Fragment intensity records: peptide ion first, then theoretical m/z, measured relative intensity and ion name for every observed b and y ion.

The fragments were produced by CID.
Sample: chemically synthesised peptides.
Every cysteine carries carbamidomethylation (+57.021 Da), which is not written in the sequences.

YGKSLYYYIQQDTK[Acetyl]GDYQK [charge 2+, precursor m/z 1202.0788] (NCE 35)
349.1870 1 <b3+>
436.2191 7 <b4+>
438.2347 22 <y3+>
549.3031 16 <b5+>
553.2617 7 <y4+>
562.7646 2 <y9++>
610.2831 39 <y5+>
626.7938 2 <y10++>
712.3665 44 <b6+>
761.8643 4 <b12++>
780.3887 20 <y6+>
812.3881 2 <b13++>
846.3992 2 <y13++>
875.4298 61 <b7+>
881.4363 87 <y7+>
897.4409 1 <b14++>
925.9516 4 <b15++>
983.4651 3 <b16++>
984.4729 2 <y15++>
996.4633 57 <y8+>
1027.9889 3 <y16++>
1038.4932 58 <b8+>
1064.9967 3 <b17++>
1092.0364 25 <y17++>
1120.5471 9 <y18++>
1124.5219 40 <y9+>
1129.0260 21 <b18++>
1151.5771 100 <b9+>
1252.5804 65 <y10+>
1279.6357 40 <b10+>
1365.6644 86 <y11+>
1407.6943 26 <b11+>
1522.7213 47 <b12+>
1528.7278 100 <y12+>
1623.7689 11 <b13+>
1691.7911 77 <y13+>
1793.8745 29 <b14+>
1850.8960 6 <b15+>
1854.8545 35 <y14+>
1965.9229 21 <b16+>
1967.9385 19 <y15+>

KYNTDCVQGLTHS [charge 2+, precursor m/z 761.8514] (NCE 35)
243.1088 13 <y2+>
292.1656 4 <b2+>
344.1565 22 <y3+>
371.1981 2 <y7++>
406.2085 4 <b3+>
457.2405 7 <y4+>
507.2562 4 <b4+>
508.7269 3 <y9++>
514.2620 39 <y5+>
533.7347 1 <b9++>
590.2768 3 <b10++>
616.2722 2 <y11++>
622.2831 48 <b5+>
640.8006 5 <b11++>
642.3206 17 <y6+>
697.8039 17 <y12++>
709.3301 100 <b12++>
741.3890 23 <y7+>
782.3138 6 <b6+>
881.3822 32 <b7+>
901.4196 70 <y8+>
1009.4407 35 <b8+>
1016.4466 26 <y9+>
1066.4623 5 <b9+>
1117.4943 24 <y10+>
1179.5463 64 <b10+>
1231.5372 34 <y11+>
1280.5940 58 <b11+>
1394.6005 30 <y12+>

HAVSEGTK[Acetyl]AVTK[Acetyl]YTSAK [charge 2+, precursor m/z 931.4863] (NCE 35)
305.1819 6 <y3+>
308.1717 14 <b3+>
395.2037 7 <b4+>
406.2296 16 <y4+>
462.2327 1 <b9++>
470.2609 3 <y8++>
505.7795 8 <y9++>
511.7669 2 <b10++>
524.2463 21 <b5+>
562.2908 1 <b11++>
569.2930 29 <y5+>
581.2678 11 <b6+>
641.3561 2 <y11++>
647.3435 3 <b12++>
669.8668 2 <y12++>
682.3155 14 <b7+>
728.8752 7 <b13++>
734.3881 2 <y13++>
739.3985 36 <y6+>
777.9041 5 <y14++>
779.3990 6 <b14++>
822.9150 6 <b15++>
827.4384 6 <y15++>
840.4462 100 <y7+>
852.4210 42 <b8+>
858.4336 3 <b16++>
862.9569 6 <y16++>
923.4581 29 <b9+>
939.5146 28 <y8+>
1010.5517 83 <y9+>
1022.5266 75 <b10+>
1123.5742 23 <b11+>
1180.6572 37 <y10+>
1281.7048 17 <y11+>
1293.6797 35 <b12+>
1338.7263 85 <y12+>
1456.7430 24 <b13+>
1467.7689 30 <y13+>
1554.8010 95 <y14+>
1557.7908 16 <b14+>
1644.8228 3 <b15+>
1653.8694 74 <y15+>
1715.8599 8 <b16+>
1724.9065 7 <y16+>